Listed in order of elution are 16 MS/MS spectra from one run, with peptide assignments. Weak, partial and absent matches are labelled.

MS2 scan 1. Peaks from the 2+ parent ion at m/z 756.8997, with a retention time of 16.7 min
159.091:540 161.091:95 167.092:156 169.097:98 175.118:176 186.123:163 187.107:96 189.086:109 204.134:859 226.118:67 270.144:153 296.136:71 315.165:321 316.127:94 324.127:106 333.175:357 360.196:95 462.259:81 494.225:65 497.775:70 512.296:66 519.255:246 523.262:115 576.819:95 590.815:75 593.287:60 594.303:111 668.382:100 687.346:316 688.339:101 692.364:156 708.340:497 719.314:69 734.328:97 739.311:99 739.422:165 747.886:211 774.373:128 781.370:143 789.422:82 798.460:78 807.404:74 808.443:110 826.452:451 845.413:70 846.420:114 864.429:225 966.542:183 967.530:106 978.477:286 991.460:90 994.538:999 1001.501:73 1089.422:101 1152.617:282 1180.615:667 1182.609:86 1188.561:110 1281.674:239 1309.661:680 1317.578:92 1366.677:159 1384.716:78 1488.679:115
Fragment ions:
204.134,y2
333.175,y3
519.255,y4
687.346,y6
774.373,y7
845.413,y8
1001.501,y10
512.296,b5
668.382,b7
739.422,b8
826.452,b9
462.259,b10^2
994.538,b11
497.775,b11^2
1180.615,b12
590.815,b12^2
1309.661,b13
1366.677,b14
187.107,y2-NH3
315.165,y3-H2O
1281.674,y13-H2O
808.443,b9-H2O
186.123,a2
798.460,a9
966.542,a11
1152.617,a12
747.886,p-H2O^2
169.097,int. PA
316.127,int. WE
159.091,Imm-W
Suggested sequence: VNAGR(+14.02)GVASPAWEGK (0.85)
Precursor error: +0.2 ppm
Residues whose order the peaks leave open: V1-R5, G6-V7

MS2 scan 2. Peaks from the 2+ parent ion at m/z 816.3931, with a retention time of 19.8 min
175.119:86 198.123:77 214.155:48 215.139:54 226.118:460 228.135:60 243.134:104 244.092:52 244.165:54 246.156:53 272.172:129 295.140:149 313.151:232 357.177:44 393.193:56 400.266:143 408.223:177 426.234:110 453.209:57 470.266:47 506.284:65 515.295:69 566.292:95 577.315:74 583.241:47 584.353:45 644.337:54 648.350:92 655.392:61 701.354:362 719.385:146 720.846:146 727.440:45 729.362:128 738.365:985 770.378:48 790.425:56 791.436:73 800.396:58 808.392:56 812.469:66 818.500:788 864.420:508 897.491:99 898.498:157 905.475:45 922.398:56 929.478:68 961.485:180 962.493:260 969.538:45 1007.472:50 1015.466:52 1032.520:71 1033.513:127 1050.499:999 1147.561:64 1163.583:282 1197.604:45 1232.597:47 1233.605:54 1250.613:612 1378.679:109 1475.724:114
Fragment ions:
175.119,y1
246.156,y2
393.193,y3
506.284,y4
577.315,y5
648.350,y6
719.385,y7
790.425,y8
961.485,y10
1032.520,y11
243.134,b2
584.353,y6-CH4SO
655.392,y7-CH4SO
897.491,y10-CH4SO
583.241,b5-NH3
215.139,a2
Suggested sequence: IEENNAGNAAAALM(+15.99)AR (0.90)
Precursor error: -1.0 ppm
Residues whose order the peaks leave open: I1-E2, E3-N5, G7-N8

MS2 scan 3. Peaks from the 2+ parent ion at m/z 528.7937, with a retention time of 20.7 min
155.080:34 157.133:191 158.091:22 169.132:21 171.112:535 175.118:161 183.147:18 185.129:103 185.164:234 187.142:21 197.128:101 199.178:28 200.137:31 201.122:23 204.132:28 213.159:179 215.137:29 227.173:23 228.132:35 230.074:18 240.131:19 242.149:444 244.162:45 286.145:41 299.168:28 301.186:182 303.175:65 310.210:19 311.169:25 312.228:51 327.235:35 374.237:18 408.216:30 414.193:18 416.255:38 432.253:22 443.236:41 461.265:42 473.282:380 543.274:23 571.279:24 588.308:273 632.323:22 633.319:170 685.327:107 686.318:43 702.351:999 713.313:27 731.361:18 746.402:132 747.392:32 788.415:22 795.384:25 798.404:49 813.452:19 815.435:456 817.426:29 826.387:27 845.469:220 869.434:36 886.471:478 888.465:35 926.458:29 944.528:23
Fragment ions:
175.118,y1
303.175,y2
473.282,y4
588.308,y5
702.351,y6
815.435,y7
886.471,y8
171.112,b2
242.149,b3
158.091,y1-NH3
571.279,y5-NH3
286.145,y5-NH3^2
685.327,y6-NH3
798.404,y7-NH3
157.133,int. LA-CO
185.129,int. LA
200.137,int. LN-CO
228.132,int. LN
230.074,int. ND
299.168,int. ALN
Suggested sequence: GLALNDGLQR (0.75)

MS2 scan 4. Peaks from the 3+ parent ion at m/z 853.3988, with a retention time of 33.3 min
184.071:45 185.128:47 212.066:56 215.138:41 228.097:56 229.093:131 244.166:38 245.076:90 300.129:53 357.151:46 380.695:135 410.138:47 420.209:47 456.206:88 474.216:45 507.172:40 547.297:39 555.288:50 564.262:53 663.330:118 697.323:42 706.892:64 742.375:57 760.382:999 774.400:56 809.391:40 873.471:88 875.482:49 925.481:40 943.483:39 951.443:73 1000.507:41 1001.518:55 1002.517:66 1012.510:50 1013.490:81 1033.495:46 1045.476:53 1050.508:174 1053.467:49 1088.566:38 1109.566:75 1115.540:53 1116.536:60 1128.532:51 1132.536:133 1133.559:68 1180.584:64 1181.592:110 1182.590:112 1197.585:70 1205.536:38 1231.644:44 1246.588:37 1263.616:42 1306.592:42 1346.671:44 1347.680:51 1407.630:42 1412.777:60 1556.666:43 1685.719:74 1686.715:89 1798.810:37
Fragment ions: no ion series assigned
Suggested sequence: no peptide assigned

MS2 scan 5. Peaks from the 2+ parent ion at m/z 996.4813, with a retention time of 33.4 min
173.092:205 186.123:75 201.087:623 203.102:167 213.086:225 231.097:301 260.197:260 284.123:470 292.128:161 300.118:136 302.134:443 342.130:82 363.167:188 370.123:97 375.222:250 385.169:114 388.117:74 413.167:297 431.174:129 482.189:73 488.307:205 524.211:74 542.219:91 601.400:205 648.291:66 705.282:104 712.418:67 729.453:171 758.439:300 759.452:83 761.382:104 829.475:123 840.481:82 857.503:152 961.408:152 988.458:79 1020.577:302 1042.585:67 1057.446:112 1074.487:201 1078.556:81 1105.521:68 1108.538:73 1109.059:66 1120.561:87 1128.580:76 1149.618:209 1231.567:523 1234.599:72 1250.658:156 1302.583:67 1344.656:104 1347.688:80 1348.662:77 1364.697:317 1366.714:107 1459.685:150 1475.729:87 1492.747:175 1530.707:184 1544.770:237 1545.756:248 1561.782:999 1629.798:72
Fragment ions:
1231.567,y11
1344.656,y12
1459.685,y13
1530.707,y14
1629.798,y15
292.128,b3
363.167,b4
648.291,b7
761.382,b8
988.458,y9-NH3
Suggested sequence: AGYAVADLPEDDEGLEISK (0.85)
Precursor error: +5.5 ppm
Residues whose order the peaks leave open: A1-Y3, P9-K19

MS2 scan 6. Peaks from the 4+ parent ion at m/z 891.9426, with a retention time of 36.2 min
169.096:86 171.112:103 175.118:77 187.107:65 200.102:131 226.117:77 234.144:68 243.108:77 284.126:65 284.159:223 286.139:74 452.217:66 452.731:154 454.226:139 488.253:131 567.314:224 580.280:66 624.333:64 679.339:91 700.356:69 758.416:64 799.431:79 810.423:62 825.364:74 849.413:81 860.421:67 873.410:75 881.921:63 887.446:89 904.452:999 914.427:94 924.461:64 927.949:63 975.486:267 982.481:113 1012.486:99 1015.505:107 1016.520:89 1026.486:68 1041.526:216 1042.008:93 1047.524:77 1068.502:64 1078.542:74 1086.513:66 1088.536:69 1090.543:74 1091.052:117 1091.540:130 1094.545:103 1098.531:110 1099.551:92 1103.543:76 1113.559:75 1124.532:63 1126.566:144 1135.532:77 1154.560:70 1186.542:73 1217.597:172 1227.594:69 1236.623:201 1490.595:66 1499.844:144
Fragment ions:
234.144,y2
452.217,y4
580.280,y5
679.339,y6
904.452,y8
452.731,y8^2
975.486,y9
488.253,y9^2
1103.543,y10
1217.597,y11
1086.513,y19^2
171.112,b2
286.139,b3
454.226,b5
567.314,b6
624.333,b7
810.423,b8
924.461,b9
1094.545,b11
1124.532,b21^2
887.446,p-NH3^4
169.096,int. PA
200.102,int. AQ
226.117,int. PQ
243.108,int. NQ
Suggested sequence: GLDPALGWNGIVAQQHYGNQQVNQAPQVQSMSK isolated at M+1 (0.90)
Residues whose order the peaks leave open: G1-L2, P4-A5, G10-I11, V12-Q14, Q15-Q21, P26-Q27, S30-M31, S32-K33

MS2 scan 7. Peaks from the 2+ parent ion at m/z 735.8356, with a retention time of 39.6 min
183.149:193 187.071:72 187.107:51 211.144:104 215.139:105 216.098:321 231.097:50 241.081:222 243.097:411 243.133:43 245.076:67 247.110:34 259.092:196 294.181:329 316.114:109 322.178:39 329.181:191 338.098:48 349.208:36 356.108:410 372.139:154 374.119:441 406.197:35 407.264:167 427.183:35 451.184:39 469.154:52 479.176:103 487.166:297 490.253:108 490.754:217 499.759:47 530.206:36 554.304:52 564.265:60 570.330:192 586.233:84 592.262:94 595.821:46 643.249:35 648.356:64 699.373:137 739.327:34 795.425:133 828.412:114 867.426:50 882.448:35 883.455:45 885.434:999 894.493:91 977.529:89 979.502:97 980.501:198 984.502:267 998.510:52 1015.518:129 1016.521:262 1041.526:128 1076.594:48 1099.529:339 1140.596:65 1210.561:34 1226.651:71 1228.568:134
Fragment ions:
294.181,y2
407.264,y3
570.330,y4
699.373,y5
828.412,y6
885.434,y7
984.502,y8
487.166,b4
586.233,b5
406.197,y6-NH3^2
867.426,y7-H2O
469.154,b4-H2O
316.114,int. GEE
479.176,int. GEEY
Suggested sequence: (+27.99)-AEEEVGEEYLFK (0.85)
Precursor error: +0.3 ppm
Residues whose order the peaks leave open: A1-E4, F11-K12

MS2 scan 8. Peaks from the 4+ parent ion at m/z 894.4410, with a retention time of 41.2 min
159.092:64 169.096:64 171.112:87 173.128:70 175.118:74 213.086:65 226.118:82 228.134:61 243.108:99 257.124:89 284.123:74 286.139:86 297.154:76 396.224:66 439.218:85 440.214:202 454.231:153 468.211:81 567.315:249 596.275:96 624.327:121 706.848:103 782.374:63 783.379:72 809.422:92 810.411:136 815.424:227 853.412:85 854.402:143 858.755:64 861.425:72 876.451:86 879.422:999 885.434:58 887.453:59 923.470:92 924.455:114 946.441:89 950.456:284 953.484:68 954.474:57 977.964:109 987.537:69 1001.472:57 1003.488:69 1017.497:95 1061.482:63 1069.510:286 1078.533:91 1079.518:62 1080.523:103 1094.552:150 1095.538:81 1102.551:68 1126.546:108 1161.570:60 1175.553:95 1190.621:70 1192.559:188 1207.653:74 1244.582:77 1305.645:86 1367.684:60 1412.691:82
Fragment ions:
468.211,y4
596.275,y5
782.374,y7
879.422,y8
440.214,y8^2
950.456,y9
1078.533,y10
1192.559,y11
1305.645,y12
171.112,b2
286.139,b3
454.231,b5
567.315,b6
624.327,b7
810.411,b8
924.455,b9
1094.552,b11
1207.653,b12
815.424,y8-CH4SO
861.425,y8-H2O
1061.482,y10-NH3
1175.553,y11-NH3
1003.488,y18-H2O^2
1190.621,b12-NH3
169.096,int. PA
213.086,int. DP
228.134,int. IN
243.108,int. NQ
257.124,int. QQ
284.123,int. DPA
297.154,int. QAP
159.092,Imm-W
783.379,y7 13C
Suggested sequence: GLDPALGWNGILSQQQYGNQQINQAPSVQSM(+15.99)SK isolated at M+1 (0.90)
Residues whose order the peaks leave open: G1-L2, P4-A5, G10-I11, S13-Q21, S27-V28, S30-K33

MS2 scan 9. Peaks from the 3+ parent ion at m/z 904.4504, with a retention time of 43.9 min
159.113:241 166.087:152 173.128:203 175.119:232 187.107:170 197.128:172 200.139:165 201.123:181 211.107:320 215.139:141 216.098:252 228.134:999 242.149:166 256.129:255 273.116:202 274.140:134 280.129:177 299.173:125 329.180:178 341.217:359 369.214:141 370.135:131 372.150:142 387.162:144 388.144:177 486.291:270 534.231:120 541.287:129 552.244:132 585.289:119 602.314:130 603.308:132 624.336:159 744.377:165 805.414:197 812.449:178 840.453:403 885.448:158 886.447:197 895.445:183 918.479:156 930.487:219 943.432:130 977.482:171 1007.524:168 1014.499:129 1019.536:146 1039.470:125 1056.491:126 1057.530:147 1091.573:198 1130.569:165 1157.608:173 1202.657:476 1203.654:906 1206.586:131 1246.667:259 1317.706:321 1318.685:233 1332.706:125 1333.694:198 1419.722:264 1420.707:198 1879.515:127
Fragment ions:
166.087,y1
280.129,y2
552.244,y5
228.134,b2
341.217,b3
805.414,b7
1246.667,b11
1317.706,b12
534.231,y5-H2O
211.107,b2-NH3
624.336,b6-H2O
1157.608,b10-H2O
885.448,b17-H2O^2
1014.499,b20-NH3^2
200.139,a2
242.149,int. ALG
299.173,int. AIN
329.180,int. KEA
372.150,int. DANA
387.162,int. NTGN
Suggested sequence: VQLAETYLKEAALGDANADAINTGNF isolated at M+2 (0.75); alternatively VQLAETYLKEAALGDAN(+0.98)ADAINTGNF isolated at M+1 (0.15)

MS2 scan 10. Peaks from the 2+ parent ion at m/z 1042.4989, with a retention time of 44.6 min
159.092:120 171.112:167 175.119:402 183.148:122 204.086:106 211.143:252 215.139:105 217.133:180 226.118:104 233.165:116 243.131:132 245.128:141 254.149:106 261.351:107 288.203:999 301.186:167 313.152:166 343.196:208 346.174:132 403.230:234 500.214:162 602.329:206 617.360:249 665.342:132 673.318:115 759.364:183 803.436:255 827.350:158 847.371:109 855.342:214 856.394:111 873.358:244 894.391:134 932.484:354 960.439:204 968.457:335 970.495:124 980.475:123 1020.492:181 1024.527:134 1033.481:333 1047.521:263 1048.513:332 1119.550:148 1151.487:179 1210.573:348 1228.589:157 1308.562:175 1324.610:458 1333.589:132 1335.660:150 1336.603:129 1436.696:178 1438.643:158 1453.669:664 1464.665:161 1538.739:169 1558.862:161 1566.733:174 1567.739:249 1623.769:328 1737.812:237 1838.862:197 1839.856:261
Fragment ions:
175.119,y1
288.203,y2
403.230,y3
617.360,y5
803.436,y6
932.484,y7
1047.521,y8
1210.573,y9
1324.610,y10
1453.669,y11
1566.733,y12
1623.769,y13
1737.812,y14
1838.862,y15
968.457,y16^2
245.128,b2
346.174,b3
759.364,b7
1151.487,b10
500.214,b5-NH3
856.394,b8-NH3
217.133,a2
1033.481,p-NH3^2
171.112,int. GL
215.139,int. TI
243.131,int. LE
313.152,int. PTN
159.092,Imm-W
1567.739,y12 13C
1839.856,y15 13C
Suggested sequence: FPTNGLENYDEWTIDLR isolated at M+1 (0.99)
Residues whose order the peaks leave open: T13-I14

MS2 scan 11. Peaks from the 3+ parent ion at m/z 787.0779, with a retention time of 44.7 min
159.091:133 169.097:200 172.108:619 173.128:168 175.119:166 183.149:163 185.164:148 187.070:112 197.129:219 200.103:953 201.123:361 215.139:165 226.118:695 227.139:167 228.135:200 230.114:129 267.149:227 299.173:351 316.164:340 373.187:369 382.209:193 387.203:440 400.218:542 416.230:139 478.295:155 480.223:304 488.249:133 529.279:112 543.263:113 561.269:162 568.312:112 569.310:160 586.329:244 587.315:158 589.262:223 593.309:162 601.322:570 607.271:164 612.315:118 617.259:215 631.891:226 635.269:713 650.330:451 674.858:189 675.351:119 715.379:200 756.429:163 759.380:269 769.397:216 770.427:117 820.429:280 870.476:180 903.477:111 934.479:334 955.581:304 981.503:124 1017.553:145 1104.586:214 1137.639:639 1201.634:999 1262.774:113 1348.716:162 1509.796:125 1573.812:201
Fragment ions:
175.119,y1
480.223,y4
593.309,y5
650.330,y6
382.209,y7^2
820.429,y8
934.479,y9
1104.586,y11
1201.634,y12
601.322,y12^2
1348.716,y13
674.858,y13^2
1573.812,y15
200.103,b2
299.173,b3
400.218,b4
568.312,b6
715.379,b7
586.329,y6-CH4SO
870.476,y9-CH4SO
1137.639,y12-CH4SO
172.108,a2
169.097,int. PA
173.128,int. VT-CO
201.123,int. VT
226.118,int. PQ
228.135,int. LN
316.164,int. PAF
373.187,int. PQF
387.203,int. PAFA
612.315,int. PAFAPQ
Suggested sequence: (+57.02)-AAVTPAFAPQFPGLNGLGISM(+15.99)AR (0.75)

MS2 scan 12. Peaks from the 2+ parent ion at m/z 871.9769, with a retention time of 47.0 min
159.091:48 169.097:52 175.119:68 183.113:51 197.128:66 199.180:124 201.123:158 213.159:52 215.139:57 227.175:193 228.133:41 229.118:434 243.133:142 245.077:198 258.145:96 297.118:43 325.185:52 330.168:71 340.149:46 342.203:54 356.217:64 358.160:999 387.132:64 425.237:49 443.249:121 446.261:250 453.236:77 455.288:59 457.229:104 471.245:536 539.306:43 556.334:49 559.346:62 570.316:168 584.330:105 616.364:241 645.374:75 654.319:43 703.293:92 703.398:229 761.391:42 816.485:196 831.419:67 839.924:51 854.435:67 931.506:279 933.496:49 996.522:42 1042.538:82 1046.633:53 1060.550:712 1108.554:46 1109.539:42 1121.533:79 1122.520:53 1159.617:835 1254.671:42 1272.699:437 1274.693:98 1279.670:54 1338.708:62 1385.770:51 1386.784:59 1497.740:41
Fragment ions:
446.261,y4
559.346,y5
616.364,y6
703.398,y7
816.485,y8
931.506,y9
1060.550,y10
1159.617,y11
1272.699,y12
1385.770,y13
229.118,b2
358.160,b3
471.245,b4
584.330,b5
258.145,y2-H2O
1042.538,y10-H2O
340.149,b3-H2O
453.236,b4-H2O
1279.670,b12-H2O
201.123,a2
330.168,a3
443.249,a4
556.334,a5
199.180,int. LL-CO
213.159,int. LV
215.139,int. EL-CO
227.175,int. LL
228.133,int. GLG
243.133,int. EL
245.077,int. DE
342.203,int. LVE
356.217,int. ELL
455.288,int. ELLV
457.229,int. LVED
1386.784,y13 13C
Suggested sequence: IDELLVEDLSGLGLEK (0.75)

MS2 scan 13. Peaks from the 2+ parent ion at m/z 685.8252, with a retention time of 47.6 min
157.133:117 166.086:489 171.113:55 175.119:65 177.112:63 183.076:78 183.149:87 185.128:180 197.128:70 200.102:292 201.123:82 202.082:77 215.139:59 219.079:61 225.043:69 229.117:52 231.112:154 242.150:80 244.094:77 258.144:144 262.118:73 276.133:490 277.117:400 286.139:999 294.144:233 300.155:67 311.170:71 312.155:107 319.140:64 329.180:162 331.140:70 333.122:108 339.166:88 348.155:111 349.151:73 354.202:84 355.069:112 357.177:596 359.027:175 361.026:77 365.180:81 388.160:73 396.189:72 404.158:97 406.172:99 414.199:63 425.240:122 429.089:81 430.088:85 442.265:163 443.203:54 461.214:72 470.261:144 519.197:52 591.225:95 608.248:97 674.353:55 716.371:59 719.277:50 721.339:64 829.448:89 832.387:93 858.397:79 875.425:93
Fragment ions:
166.086,y1
294.144,y2
365.180,y3
286.139,b3
357.177,b4
470.261,b5
674.353,b7
875.425,b9
276.133,y2-H2O
277.117,y2-NH3
348.155,y3-NH3
339.166,b4-H2O
858.397,b9-NH3
258.144,a3
329.180,a4
442.265,a5
157.133,int. LA-CO
171.113,int. LG
185.128,int. LA
200.102,int. AQ
201.123,int. DL-CO
202.082,int. NS
219.079,int. SM
229.117,int. DL
242.150,int. ALG
262.118,int. FN
300.155,int. DLA
319.140,int. GFN
331.140,int. MAQ
333.122,int. NSM
349.151,int. FNS
404.158,int. NSMA
406.172,int. GFNS
Suggested sequence: GDLALGFNSMAQF (0.99)
Precursor error: +1.6 ppm
Residues whose order the peaks leave open: G1-L3, G6-F7, N8-S9

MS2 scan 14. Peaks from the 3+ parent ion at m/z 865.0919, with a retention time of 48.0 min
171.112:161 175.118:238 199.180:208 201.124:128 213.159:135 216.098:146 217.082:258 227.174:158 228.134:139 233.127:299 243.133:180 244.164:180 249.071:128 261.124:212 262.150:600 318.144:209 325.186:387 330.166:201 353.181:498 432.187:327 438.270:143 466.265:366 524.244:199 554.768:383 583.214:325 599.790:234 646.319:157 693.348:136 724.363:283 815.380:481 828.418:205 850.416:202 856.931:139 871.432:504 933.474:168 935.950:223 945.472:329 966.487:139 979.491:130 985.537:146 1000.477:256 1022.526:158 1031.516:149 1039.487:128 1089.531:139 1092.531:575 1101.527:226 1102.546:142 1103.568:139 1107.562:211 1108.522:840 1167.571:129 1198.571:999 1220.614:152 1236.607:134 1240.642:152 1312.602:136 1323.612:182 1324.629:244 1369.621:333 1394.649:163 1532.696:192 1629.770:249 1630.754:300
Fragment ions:
175.118,y1
262.150,y2
524.244,y4
724.363,y6
871.432,y7
1000.477,y8
1101.527,y9
1198.571,y10
599.790,y10^2
1312.602,y11
1369.621,y12
1532.696,y13
1629.770,y14
815.380,y14^2
850.416,b8
432.187,b4-H2O
646.319,b6-H2O
318.144,int. PYG
Suggested sequence: FSQSTIVSIPYGNPTEFSIFDSR isolated at M+1 (0.99)
Residues whose order the peaks leave open: F1-S8, S18-I19, F20-D21

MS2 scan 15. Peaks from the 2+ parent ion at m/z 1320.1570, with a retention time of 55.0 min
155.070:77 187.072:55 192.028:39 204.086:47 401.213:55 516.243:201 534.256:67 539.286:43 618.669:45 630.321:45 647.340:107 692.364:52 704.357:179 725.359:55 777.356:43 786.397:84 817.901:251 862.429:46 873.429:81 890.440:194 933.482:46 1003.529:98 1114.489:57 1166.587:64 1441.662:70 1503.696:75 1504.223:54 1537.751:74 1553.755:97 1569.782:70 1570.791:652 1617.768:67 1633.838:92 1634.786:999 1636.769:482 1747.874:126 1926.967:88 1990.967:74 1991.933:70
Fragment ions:
1441.662,y12
534.256,b5
647.340,b6
704.357,b7
890.440,b8
1003.529,b9
862.429,y7-NH3
1617.768,y14-H2O
516.243,b5-H2O
Suggested sequence: DIFSAIGWIPPAETM(+15.99)NALEEVYR isolated at M+1 (0.80); alternatively DIFSAIGWIPPAETM(+15.99)N(+0.98)ALEEVYR (0.10)

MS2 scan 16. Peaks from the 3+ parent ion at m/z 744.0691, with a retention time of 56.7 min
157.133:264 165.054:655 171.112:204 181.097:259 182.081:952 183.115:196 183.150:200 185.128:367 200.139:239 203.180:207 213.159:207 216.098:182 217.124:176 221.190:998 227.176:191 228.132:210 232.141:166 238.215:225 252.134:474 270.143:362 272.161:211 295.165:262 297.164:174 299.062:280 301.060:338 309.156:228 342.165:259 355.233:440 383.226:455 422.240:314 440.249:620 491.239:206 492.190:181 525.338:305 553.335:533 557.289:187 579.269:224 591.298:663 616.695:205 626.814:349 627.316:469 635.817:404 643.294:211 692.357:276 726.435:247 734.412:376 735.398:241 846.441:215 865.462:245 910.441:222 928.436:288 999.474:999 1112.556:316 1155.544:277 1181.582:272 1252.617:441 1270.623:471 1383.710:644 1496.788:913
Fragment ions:
182.081,y1
295.165,y2
734.412,y7
928.436,b9
999.474,b10
1112.556,b11
1270.623,b13
635.817,b13^2
1383.710,b14
692.357,b14^2
1496.788,b15
491.239,b10-H2O^2
1181.582,b12-H2O
591.298,b12-H2O^2
1252.617,b13-H2O
626.814,b13-H2O^2
252.134,int. PTA-H2O
270.143,int. PTA
272.161,int. SLA
355.233,int. AIGI
383.226,int. IPTA
440.249,int. PTAIG
553.335,int. PTAIGI
627.316,b13-H2O^2 13C
Suggested sequence: TSSSDHLSLALSAIIPTAIGIY (0.90)
Precursor error: -1.7 ppm
Residues whose order the peaks leave open: T1-L9, S12-A13, P16-G20

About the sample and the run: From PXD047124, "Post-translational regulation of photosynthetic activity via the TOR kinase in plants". The sample is from Nicotiana benthamiana. Sample details: material: leaf; treatment: biotin labelling; extract: streptavidin enrichment of biotinylated proteins. Proteins were proteolysed with trypsin. MS instrument: Q Exactive | fragmentation: HCD.